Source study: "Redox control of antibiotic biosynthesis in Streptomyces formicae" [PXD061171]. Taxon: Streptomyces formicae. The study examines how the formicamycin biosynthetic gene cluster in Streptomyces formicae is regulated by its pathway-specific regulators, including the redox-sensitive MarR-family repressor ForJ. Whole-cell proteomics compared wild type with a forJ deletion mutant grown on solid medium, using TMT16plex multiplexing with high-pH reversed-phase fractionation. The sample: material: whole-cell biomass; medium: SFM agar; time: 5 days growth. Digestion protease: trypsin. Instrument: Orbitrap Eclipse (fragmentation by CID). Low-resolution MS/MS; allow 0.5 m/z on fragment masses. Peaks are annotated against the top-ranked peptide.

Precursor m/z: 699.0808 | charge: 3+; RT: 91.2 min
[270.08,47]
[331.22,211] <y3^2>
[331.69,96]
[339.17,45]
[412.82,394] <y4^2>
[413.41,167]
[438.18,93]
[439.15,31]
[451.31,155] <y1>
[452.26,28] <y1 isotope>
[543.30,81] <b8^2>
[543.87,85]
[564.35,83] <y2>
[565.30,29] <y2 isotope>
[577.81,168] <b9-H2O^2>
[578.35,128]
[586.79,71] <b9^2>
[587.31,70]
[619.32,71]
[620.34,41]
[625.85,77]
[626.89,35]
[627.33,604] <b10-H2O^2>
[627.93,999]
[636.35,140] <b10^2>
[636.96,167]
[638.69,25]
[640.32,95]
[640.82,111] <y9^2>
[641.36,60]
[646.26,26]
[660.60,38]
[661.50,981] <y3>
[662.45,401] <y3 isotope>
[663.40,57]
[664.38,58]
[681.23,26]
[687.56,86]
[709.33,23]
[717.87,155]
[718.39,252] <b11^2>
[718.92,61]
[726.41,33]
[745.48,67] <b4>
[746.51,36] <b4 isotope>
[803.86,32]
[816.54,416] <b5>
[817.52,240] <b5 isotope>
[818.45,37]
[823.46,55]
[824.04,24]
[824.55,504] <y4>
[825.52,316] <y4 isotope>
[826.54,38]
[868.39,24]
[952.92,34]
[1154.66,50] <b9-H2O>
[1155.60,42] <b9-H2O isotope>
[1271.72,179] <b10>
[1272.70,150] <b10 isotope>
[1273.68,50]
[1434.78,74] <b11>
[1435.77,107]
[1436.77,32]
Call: [TMTpro]-VDLLAPDGSVYPLK[TMTpro] (highly likely)
PTMs: a TMTpro tag on the N-terminus and a TMTpro tag on K14
Chemical formula: C85[13C]14H161N17[15N]4O27
Theoretical neutral mass: 2094.2222 Da
Error: -0.8 ppm
Cleavages seen: 8 of 13
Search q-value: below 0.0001
From protein: Neutral metalloproteinase (KY5_5586c, A0A291QGJ2)
Location: 613-626
Protein's organism: Streptomyces formicae